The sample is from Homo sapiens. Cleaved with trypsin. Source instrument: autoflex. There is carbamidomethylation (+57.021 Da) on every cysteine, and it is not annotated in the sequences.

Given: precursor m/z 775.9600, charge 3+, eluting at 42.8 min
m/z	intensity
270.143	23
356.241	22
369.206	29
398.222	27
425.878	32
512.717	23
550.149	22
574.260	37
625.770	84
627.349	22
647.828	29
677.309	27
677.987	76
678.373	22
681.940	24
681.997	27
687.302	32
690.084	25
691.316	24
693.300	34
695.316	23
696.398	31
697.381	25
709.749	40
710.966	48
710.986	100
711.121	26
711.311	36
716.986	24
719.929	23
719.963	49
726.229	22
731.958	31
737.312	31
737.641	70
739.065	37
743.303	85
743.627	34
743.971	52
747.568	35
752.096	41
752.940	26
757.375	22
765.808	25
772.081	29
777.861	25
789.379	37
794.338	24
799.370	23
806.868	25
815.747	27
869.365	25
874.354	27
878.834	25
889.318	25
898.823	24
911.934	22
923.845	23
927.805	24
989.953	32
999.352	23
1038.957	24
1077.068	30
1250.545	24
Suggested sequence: unassigned
Measured neutral mass: 2324.858 Da